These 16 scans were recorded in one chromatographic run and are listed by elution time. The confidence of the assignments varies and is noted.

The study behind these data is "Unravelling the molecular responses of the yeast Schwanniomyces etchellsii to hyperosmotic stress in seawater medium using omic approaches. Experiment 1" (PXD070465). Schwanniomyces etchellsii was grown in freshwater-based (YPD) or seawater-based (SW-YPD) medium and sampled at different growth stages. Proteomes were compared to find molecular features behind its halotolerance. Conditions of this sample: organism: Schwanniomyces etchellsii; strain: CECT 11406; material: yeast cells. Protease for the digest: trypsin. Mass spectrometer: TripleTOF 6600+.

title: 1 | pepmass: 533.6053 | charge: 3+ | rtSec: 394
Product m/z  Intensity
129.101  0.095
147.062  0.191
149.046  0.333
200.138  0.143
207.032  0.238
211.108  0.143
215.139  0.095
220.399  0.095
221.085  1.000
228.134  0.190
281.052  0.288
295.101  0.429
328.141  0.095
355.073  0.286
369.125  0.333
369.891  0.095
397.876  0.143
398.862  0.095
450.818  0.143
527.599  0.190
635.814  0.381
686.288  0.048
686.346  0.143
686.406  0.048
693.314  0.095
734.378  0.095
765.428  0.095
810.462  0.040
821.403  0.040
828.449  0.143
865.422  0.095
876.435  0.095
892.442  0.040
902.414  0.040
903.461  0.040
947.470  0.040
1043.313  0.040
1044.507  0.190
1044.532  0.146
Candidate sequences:
#1 NLTPEPAAQDDKATK - high, 90%
Share of listed intensity explained: 26%
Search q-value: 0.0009
Precursor neutral mass: 1597.794 Da
Peak identities:
| m/z | ion |
|---|---|
| 635.814 | y_12^2 |
| 228.134 | b_2 |
| 527.599 | p-H2O^3 |
| 1044.532 | y_10 |
| 200.138 | a_2 |
| 211.108 | b_2-NH3 |
| 686.346 | y_13^2 |
| 129.101 | y_1-H2O |
| 734.378 | y_14-NH3^2 |
| 876.435 | y_8 |
| 947.470 | y_9 |

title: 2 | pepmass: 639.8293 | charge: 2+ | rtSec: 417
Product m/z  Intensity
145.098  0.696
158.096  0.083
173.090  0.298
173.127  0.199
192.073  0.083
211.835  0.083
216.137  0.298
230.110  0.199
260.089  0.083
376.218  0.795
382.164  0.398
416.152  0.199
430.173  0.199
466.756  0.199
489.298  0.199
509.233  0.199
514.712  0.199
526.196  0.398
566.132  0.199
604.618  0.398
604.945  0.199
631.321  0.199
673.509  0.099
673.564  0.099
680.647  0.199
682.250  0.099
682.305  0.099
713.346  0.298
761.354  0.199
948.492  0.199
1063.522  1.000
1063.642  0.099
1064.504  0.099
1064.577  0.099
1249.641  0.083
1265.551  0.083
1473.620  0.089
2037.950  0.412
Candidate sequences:
#1 SKDGSDSIIQTK - high, 90%
Share of listed intensity explained: 31%
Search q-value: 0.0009
Precursor neutral mass: 1277.644 Da
Peak identities:
| m/z | ion |
|---|---|
| 1063.522 | y_10 |
| 376.218 | y_3 |
| 216.137 | b_2 |
| 489.298 | y_4 |
| 631.321 | p-NH3^2 |
| 948.492 | y_9 |
| 260.089 | internal DGS |

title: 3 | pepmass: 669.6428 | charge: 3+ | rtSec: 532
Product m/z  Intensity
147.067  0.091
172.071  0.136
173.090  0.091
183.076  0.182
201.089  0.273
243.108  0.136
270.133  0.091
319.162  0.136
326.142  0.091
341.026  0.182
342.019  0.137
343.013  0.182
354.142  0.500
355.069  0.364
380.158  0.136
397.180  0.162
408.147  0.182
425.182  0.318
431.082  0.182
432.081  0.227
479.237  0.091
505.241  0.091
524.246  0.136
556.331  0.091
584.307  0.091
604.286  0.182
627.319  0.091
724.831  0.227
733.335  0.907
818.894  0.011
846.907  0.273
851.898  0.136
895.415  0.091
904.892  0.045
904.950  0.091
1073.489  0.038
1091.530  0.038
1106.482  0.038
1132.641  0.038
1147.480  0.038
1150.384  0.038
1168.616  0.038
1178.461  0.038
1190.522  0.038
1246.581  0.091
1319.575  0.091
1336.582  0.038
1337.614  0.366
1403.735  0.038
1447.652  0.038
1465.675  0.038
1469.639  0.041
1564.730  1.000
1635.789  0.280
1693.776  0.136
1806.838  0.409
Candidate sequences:
#1 EANGAVEESTNEVKETGDK - high, 90%
Share of listed intensity explained: 59%
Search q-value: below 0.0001
Precursor neutral mass: 2005.907 Da
Peak identities:
| m/z | ion |
|---|---|
| 1564.730 | y_14 |
| 733.335 | y_13^2 |
| 354.142 | b_4-H2O |
| 1806.838 | y_17 |
| 425.182 | b_5-H2O |
| 1635.789 | y_15 |
| 201.089 | b_2 |
| 846.907 | y_16^2 |
| 724.831 | y_13-NH3^2 |
| 183.076 | b_2-H2O |
| 604.286 | y_11^2 |
| 172.071 | internal NG |
| 243.108 | internal ANG |
| 319.162 | y_3 |
| 524.246 | b_6-H2O |
| 173.090 | a_2 |
| 895.415 | y_17-NH3^2 |
| 1319.575 | y_12-NH3 |
| 1447.652 | y_13-H2O |
| 1465.675 | y_13 |

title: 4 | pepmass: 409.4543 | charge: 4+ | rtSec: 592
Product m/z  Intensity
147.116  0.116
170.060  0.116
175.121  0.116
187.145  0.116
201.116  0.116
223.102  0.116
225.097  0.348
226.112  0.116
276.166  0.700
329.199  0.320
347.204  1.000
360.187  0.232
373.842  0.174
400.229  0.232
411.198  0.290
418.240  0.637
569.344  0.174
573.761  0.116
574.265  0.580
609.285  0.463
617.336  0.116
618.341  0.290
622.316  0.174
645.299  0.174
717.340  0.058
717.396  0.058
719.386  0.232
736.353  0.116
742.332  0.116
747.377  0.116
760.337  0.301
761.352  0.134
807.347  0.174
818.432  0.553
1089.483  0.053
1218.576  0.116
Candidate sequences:
#1 SHSVYWKEEAAATR - very high, 99%
Share of listed intensity explained: 60%
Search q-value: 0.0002
Precursor neutral mass: 1633.788 Da
Peak identities:
| m/z | ion |
|---|---|
| 347.204 | y_3 |
| 276.166 | y_2 |
| 418.240 | y_4 |
| 574.265 | b_5 |
| 609.285 | b_10^2 |
| 225.097 | b_2 |
| 329.199 | y_3-H2O |
| 760.337 | b_6 |
| 411.198 | b_4 |
| 400.229 | y_4-H2O |
| 573.761 | b_9^2 |
| 175.121 | y_1 |
| 742.332 | b_6-H2O |
| 747.377 | y_7 |

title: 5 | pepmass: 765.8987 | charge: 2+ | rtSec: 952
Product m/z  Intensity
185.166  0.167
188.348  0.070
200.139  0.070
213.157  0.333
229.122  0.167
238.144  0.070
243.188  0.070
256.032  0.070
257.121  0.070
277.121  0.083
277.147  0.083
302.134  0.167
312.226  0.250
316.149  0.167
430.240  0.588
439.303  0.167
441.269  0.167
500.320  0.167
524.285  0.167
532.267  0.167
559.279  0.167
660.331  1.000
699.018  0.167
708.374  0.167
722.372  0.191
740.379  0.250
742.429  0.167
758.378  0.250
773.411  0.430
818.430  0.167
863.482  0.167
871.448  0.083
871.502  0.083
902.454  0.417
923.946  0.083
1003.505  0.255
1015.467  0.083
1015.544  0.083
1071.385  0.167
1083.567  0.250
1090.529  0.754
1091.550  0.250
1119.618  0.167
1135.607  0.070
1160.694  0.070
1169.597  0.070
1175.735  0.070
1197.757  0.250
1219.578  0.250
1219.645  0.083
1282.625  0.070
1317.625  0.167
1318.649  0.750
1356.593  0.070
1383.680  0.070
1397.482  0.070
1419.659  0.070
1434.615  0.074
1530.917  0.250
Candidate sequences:
#1 VIVESTEITEPSAR - high, 90%
Share of listed intensity explained: 54%
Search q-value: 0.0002
Precursor neutral mass: 1529.783 Da
Peak identities:
| m/z | ion |
|---|---|
| 660.331 | y_6 |
| 1090.529 | y_10 |
| 1318.649 | y_12 |
| 430.240 | y_4 |
| 773.411 | y_7 |
| 902.454 | y_8 |
| 213.157 | b_2 |
| 1003.505 | y_9 |
| 312.226 | b_3 |
| 740.379 | b_7-H2O |
| 1083.567 | b_10-H2O |
| 1219.578 | y_11 |
| 441.269 | b_4 |
| 185.166 | a_2 |
| 316.149 | internal VES |
| 559.279 | y_5 |

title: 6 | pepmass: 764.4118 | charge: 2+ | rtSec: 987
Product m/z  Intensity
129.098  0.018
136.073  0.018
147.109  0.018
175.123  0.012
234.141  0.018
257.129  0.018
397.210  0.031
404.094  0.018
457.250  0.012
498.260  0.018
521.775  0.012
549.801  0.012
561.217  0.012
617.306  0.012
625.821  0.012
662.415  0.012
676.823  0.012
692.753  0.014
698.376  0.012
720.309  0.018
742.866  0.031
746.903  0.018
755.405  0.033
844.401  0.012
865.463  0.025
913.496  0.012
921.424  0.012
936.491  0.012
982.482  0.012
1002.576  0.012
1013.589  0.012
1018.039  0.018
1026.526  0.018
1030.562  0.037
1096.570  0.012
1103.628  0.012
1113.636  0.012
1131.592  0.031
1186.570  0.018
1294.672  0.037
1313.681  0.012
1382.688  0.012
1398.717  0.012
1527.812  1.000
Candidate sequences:
#1 AIRDQFVTVTYSK - high, 90%
Share of listed intensity explained: 70%
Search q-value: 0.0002
Precursor neutral mass: 1526.809 Da
Peak identities:
| m/z | ion |
|---|---|
| 1527.812 | p |
| 1030.562 | b_9 |
| 1294.672 | b_11 |
| 755.405 | p-H2O^2 |
| 397.210 | y_3 |
| 234.141 | y_2 |
| 498.260 | y_4 |
| 457.250 | b_8-H2O^2 |
| 698.376 | y_6 |
| 913.496 | b_8-H2O |
| 1002.576 | a_9 |

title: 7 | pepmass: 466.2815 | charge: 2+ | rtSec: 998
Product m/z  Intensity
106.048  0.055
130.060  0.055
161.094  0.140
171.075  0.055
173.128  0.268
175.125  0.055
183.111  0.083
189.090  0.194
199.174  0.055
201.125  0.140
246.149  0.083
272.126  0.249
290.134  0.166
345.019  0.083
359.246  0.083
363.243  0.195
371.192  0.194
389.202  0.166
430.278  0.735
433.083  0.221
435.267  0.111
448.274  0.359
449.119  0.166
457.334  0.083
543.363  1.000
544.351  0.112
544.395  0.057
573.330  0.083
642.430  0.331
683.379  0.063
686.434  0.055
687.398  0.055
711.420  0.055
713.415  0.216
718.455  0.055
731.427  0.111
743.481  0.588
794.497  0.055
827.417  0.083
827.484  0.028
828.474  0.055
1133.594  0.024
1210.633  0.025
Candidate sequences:
#1 TSTVLALAR - very high, 99%
Share of listed intensity explained: 66%
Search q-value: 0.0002
Precursor neutral mass: 930.548 Da
Peak identities:
| m/z | ion |
|---|---|
| 543.363 | y_5 |
| 430.278 | y_4 |
| 743.481 | y_7 |
| 642.430 | y_6 |
| 173.128 | internal TV-CO |
| 272.126 | b_3-H2O |
| 363.243 | y_7-H2O^2 |
| 189.090 | b_2 |
| 371.192 | b_4-H2O |
| 290.134 | b_3 |
| 389.202 | b_4 |
| 201.125 | internal TV |
| 161.094 | a_2 |
| 183.111 | internal TV-H2O |
| 359.246 | y_3 |
| 573.330 | b_6 |
| 171.075 | b_2-H2O |

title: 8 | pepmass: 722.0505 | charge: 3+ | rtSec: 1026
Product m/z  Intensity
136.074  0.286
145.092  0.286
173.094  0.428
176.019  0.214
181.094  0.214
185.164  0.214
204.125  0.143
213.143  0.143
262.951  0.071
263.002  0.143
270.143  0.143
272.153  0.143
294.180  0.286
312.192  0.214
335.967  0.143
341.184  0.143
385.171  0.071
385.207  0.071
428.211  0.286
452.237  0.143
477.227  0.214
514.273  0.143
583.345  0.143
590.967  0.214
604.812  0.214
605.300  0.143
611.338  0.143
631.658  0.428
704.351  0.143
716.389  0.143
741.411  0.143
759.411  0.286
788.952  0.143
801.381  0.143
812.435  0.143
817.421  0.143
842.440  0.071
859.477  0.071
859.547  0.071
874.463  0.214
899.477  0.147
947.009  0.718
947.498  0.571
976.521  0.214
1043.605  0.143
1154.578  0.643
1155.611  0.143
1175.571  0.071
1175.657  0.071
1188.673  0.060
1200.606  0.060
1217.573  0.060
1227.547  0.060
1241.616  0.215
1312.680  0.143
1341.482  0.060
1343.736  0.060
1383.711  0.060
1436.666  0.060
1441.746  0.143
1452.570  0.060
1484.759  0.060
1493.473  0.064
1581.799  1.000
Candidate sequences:
#1 TAVPTIPTAASPSASTAQLHSR - high, 90%
Share of listed intensity explained: 35%
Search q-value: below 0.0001
Precursor neutral mass: 2163.130 Da
Peak identities:
| m/z | ion |
|---|---|
| 1581.799 | y_16 |
| 947.009 | y_19^2 |
| 1154.578 | y_11 |
| 173.094 | b_2 |
| 1241.616 | y_12 |
| 312.192 | internal PTI |
| 899.477 | y_8 |
| 341.184 | internal PTAA |
| 583.345 | b_6 |
| 716.389 | p-NH3^3 |
| 812.435 | y_7 |
| 1312.680 | y_13 |
| 1383.711 | y_14 |
| 1484.759 | y_15 |

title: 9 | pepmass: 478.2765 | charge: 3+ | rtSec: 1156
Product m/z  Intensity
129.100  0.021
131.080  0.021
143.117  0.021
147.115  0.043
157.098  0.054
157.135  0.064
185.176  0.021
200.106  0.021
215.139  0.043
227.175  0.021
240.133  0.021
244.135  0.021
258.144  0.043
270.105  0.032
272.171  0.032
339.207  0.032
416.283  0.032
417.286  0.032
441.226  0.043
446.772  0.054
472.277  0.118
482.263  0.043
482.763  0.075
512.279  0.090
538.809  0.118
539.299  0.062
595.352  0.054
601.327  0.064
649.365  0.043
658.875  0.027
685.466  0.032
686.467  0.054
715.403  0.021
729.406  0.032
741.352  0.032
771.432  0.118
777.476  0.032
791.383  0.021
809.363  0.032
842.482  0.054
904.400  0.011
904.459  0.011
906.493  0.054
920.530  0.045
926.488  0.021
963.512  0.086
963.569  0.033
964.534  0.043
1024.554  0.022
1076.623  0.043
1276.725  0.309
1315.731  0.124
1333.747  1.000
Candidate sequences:
#1 VGSLIGEKFNQLK - very high, 99%
Share of listed intensity explained: 63%
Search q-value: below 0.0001
Precursor neutral mass: 1431.808 Da
Peak identities:
| m/z | ion |
|---|---|
| 1333.747 | y_12 |
| 1276.725 | y_11 |
| 1315.731 | y_12-H2O |
| 472.277 | p-H2O^3 |
| 538.809 | y_9^2 |
| 963.512 | y_8 |
| 906.493 | y_7 |
| 157.098 | b_2 |
| 595.352 | y_10^2 |
| 147.115 | y_1 |
| 258.144 | internal EK |
| 482.263 | y_8^2 |
| 649.365 | y_5 |
| 1076.623 | y_9 |
| 339.207 | b_4-H2O |
| 777.476 | y_6 |
| 658.875 | y_12-NH3^2 |
| 129.100 | a_2 |
| 227.175 | internal LI |
| 240.133 | internal EK-H2O |

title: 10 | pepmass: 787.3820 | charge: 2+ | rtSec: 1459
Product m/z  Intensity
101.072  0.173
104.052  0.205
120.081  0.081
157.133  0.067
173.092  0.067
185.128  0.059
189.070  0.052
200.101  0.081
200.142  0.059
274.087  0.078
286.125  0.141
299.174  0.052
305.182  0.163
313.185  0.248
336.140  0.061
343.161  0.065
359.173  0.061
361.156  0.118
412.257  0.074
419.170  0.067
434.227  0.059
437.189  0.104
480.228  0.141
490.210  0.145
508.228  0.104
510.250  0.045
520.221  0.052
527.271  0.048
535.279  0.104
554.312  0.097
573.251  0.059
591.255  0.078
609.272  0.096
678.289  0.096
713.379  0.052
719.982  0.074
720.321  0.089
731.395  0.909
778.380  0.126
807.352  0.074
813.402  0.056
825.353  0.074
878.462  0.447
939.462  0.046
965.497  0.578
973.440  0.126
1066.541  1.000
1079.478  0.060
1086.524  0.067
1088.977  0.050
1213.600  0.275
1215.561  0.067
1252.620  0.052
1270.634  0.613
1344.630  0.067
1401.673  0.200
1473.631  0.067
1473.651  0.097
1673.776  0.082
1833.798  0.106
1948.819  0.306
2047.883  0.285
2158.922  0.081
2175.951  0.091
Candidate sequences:
#1 ATMGFTSFPVTETGK - very high, 99%
Share of listed intensity explained: 65%
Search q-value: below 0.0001
Precursor neutral mass: 1572.749 Da
Peak identities:
| m/z | ion |
|---|---|
| 1066.541 | y_10 |
| 731.395 | y_7 |
| 1270.634 | y_12 |
| 965.497 | y_9 |
| 878.462 | y_8 |
| 1213.600 | y_11 |
| 104.052 | M immonium |
| 1401.673 | y_13 |
| 305.182 | y_3 |
| 490.210 | b_5-H2O |
| 286.125 | b_3-H2O |
| 480.228 | a_5 |
| 778.380 | p-H2O^2 |
| 361.156 | b_4 |
| 437.189 | internal TMGF |
| 508.228 | b_5 |
| 535.279 | y_5 |
| 609.272 | b_6 |
| 678.289 | b_7-H2O |
| 120.081 | F immonium |
| 591.255 | b_6-H2O |
| 825.353 | b_8-H2O |
| 173.092 | b_2 |
| 336.140 | internal MGF |
| 434.227 | y_4 |
| 1252.620 | y_12-H2O |
| 189.070 | internal MG |
| 713.379 | y_7-H2O |
Likely also present: LAQVDC[Carbamidomethyl]TVEEELC[Carbamidomethyl]MQHEIR/3 at m/z 787.36, with b_2 185.128, b_3 313.185, b_4 412.257, y_6 813.402, y_7 973.440, y_8 1086.524, y_9 1215.561, y_11 1473.651, y_13 1673.776, y_14 1833.798, y_15 1948.819, y_16 2047.883, y_17 2175.951

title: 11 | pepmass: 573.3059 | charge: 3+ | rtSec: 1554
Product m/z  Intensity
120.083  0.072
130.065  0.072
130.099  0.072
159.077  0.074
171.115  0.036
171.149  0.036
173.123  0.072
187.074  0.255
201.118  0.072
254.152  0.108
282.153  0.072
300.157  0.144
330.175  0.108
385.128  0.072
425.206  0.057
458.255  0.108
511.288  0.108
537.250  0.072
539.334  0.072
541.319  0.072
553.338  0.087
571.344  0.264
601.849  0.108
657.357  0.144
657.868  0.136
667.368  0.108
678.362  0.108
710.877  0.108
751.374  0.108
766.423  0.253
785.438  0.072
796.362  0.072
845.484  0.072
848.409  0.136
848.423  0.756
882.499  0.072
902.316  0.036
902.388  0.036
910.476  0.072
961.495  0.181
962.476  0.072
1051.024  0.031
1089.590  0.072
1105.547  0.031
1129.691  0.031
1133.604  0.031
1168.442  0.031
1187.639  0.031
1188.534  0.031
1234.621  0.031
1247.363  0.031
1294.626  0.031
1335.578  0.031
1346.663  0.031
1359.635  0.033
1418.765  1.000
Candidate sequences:
#1 DAISEIKLPVDTMTGK - high, 90%
Share of listed intensity explained: 54%
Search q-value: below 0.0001
Precursor neutral mass: 1716.896 Da
Peak identities:
| m/z | ion |
|---|---|
| 1418.765 | y_13 |
| 848.423 | y_8 |
| 187.074 | b_2 |
| 766.423 | y_14^2 |
| 961.495 | y_9 |
| 300.157 | b_3 |
| 657.357 | y_12-H2O^2 |
| 657.868 | y_12-NH3^2 |
| 511.288 | y_14^3 |
| 601.849 | y_11^2 |
| 751.374 | y_7 |
| 159.077 | a_2 |
| 1089.590 | y_10 |

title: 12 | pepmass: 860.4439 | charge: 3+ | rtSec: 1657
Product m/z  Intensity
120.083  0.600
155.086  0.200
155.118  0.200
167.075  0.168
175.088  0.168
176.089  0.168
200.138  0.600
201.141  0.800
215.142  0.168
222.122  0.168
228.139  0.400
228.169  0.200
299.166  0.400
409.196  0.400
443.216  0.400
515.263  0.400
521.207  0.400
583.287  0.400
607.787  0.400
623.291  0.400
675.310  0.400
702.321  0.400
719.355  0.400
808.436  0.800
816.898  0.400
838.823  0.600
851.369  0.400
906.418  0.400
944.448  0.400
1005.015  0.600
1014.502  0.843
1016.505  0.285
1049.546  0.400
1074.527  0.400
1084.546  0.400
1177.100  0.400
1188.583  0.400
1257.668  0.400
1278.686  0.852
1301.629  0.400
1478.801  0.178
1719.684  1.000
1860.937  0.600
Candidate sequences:
#1 NLALC[Carbamidomethyl]FPQTGQAPNVNFPNHIVK - low, 60%
Precursor neutral mass: 2578.310 Da
Peak identities:
| m/z | ion |
|---|---|
| 1278.686 | y_11 |
| 120.083 | F immonium |
| 200.138 | a_2 |
| 1860.937 | y_17 |
| 299.166 | b_3 |
| 702.321 | b_6-NH3 |
| 719.355 | b_6 |
| 944.448 | b_8 |
| 1084.546 | y_19^2 |
| 1301.629 | b_12 |
| 228.169 | y_2-H2O |

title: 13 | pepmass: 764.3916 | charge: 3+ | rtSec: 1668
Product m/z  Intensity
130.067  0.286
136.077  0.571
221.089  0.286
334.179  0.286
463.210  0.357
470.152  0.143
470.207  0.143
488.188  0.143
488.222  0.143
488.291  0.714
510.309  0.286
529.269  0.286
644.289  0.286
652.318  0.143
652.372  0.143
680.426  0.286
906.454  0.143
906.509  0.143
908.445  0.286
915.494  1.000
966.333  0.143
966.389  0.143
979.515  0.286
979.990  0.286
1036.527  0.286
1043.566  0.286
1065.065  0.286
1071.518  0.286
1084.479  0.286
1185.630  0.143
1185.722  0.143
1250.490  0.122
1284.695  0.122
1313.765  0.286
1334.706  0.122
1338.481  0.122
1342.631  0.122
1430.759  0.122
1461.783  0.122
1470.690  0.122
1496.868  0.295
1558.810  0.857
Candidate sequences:
#1 YGIEGNVPTEFKEPEIPPFK - high, 90%
Share of listed intensity explained: 33%
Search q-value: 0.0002
Precursor neutral mass: 2290.153 Da
Peak identities:
| m/z | ion |
|---|---|
| 1558.810 | y_13 |
| 488.291 | y_4 |
| 136.077 | Y immonium |
| 463.210 | b_4 |
| 221.089 | b_2 |
| 334.179 | b_3 |
| 979.515 | y_17^2 |
| 906.454 | y_16-NH3^2 |
| 1461.783 | y_12 |

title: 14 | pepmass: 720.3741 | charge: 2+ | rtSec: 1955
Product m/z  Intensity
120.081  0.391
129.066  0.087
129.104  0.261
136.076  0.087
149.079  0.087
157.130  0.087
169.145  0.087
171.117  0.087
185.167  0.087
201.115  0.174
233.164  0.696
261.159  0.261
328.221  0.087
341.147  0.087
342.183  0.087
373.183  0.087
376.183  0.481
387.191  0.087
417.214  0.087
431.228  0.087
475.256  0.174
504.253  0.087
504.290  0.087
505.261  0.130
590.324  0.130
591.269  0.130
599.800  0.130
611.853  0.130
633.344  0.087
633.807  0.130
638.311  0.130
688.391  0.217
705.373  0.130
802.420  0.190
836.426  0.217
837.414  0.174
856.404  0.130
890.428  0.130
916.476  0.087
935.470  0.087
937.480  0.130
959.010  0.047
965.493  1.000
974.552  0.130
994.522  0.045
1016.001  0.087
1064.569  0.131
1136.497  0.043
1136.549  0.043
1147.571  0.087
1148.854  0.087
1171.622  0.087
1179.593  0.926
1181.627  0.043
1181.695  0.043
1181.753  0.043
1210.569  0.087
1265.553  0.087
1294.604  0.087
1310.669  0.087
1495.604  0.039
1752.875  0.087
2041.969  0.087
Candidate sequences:
#1 FIDVYNAIEDIK - high, 90%
Share of listed intensity explained: 48%
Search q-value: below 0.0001
Precursor neutral mass: 1438.734 Da
Peak identities:
| m/z | ion |
|---|---|
| 965.493 | y_8 |
| 1179.593 | y_10 |
| 233.164 | a_2 |
| 376.183 | b_3 |
| 120.081 | F immonium |
| 261.159 | b_2 |
| 688.391 | y_6 |
| 802.420 | y_7 |
| 475.256 | b_4 |
| 1064.569 | y_9 |
| 638.311 | b_5 |
| 136.076 | Y immonium |

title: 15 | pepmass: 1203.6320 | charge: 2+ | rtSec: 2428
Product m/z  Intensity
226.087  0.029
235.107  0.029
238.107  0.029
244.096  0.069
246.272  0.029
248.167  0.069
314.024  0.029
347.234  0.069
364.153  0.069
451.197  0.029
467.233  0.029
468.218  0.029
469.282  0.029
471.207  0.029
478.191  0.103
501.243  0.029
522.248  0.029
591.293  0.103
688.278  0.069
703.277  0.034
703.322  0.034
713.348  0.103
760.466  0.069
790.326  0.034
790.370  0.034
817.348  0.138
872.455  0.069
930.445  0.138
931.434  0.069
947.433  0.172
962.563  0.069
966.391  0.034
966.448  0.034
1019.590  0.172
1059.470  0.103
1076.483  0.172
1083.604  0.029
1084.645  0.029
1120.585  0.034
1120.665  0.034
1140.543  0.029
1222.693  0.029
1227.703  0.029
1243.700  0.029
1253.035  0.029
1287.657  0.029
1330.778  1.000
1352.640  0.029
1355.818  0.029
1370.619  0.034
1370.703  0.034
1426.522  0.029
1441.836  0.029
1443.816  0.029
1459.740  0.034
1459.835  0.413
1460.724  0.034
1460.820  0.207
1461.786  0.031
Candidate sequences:
#1 YAENIENLEPLTGFVQQIVTK - high, 90%
Share of listed intensity explained: 54%
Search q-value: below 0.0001
Precursor neutral mass: 2405.249 Da
Peak identities:
| m/z | ion |
|---|---|
| 1330.778 | y_12 |
| 1459.835 | y_13 |
| 947.433 | b_8 |
| 1019.590 | y_9 |
| 1076.483 | b_9 |
| 817.348 | b_7-NH3 |
| 478.191 | b_4 |
| 1059.470 | b_9-NH3 |
| 347.234 | y_3 |
| 364.153 | b_3 |
| 962.563 | y_8 |
| 235.107 | b_2 |

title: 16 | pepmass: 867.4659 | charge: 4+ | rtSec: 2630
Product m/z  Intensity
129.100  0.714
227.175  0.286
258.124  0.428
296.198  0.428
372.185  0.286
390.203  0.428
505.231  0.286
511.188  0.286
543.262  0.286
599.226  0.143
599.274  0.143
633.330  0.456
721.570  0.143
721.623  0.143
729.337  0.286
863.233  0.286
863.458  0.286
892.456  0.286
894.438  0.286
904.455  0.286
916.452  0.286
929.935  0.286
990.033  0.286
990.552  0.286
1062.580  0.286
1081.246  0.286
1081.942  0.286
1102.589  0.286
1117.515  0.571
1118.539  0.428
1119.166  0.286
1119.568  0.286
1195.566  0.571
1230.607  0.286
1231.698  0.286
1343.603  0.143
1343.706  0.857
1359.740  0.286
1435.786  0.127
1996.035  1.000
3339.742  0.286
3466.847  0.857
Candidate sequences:
#1 KPDMADAGFLALLKPINEAIEQINQLKDTNR - high, 90%
Share of listed intensity explained: 42%
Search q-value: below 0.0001
Precursor neutral mass: 3465.834 Da
Peak identities:
| m/z | ion |
|---|---|
| 1996.035 | b_19 |
| 1343.706 | b_13 |
| 3466.847 | p |
| 1117.515 | b_11 |
| 633.330 | y_5 |
| 390.203 | y_3 |
| 505.231 | y_4 |
| 543.262 | b_5 |
| 729.337 | b_7 |
| 990.033 | b_19-NH3^2 |
| 1062.580 | y_18^2 |
| 1081.246 | y_29^3 |
| 1230.607 | b_12 |